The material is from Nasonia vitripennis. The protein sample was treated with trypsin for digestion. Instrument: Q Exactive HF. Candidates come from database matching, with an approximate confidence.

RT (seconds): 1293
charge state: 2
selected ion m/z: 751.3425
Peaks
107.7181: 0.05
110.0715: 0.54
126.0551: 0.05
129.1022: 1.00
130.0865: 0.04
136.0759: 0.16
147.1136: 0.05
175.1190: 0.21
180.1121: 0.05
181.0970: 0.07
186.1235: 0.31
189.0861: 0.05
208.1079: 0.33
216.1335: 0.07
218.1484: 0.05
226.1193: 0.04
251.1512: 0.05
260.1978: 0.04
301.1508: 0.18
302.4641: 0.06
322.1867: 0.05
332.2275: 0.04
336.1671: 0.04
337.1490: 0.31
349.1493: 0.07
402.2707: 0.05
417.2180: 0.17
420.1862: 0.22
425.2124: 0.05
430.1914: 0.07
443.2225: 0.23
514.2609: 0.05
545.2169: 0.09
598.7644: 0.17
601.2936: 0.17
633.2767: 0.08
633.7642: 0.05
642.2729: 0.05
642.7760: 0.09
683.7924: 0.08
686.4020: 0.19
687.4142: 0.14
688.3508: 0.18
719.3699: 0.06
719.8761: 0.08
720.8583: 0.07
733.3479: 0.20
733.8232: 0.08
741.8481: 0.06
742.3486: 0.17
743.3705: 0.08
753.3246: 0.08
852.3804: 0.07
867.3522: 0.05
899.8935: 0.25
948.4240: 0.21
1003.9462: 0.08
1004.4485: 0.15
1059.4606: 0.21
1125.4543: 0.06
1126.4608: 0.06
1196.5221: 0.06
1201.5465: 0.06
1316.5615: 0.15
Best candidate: GKDEDENLSAHSTV
Chance of being right: 99%
Formula: C60H96N18O27
Mass error: +0.8 ppm
Bond coverage: 9 of 13
From protein: Dehydrogenase/reductase SDR family member 11 (A0A7M7GDM6)
Species: Nasonia vitripennis
Measured neutral mass: 1500.670 Da
Order not fixed by the main ion series: G1-K2, E6-L8, T13-V14
Matched peaks:
- y4, 443.2225
- y5, 514.2609
- y6, 601.2936
- y11, 1201.5465
- y12, 1316.5615
- b2, 186.1235
- b3, 301.1508
- b4, 430.1914
- b5, 545.2169
- b10, 1059.4606
- b11, 1196.5221
- b11^2, 598.7644
- b12^2, 642.2729
- y4-18, 425.2124
- b12-18^2, 633.2767
- b12-17^2, 633.7642
- b13-18^2, 683.7924
- precursor-18^2, 742.3486
- immonium H, 110.0715